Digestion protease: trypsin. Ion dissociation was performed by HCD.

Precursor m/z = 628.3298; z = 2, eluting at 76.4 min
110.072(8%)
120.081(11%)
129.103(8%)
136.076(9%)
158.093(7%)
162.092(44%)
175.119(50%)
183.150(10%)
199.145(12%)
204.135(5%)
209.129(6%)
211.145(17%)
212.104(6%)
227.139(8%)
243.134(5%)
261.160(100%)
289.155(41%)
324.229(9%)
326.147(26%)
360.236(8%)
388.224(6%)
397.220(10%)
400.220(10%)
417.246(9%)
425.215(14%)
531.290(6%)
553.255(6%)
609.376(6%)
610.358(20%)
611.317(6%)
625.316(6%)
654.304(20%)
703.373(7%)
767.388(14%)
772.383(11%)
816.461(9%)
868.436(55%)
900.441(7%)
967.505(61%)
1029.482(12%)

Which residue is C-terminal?
Arginine (R).

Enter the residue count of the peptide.
The peptide is 10 residues long.

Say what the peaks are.
120.081 imm(F); 158.093 y1-NH3; 175.119 y1; 261.160 a2; 289.155 b2; 388.224 b3; 553.255 y4; 654.304 y5; 767.388 y6; 868.436 y7; 967.505 y8

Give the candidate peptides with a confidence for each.
(ac)-VFVTLTC(cam)AFR 0.99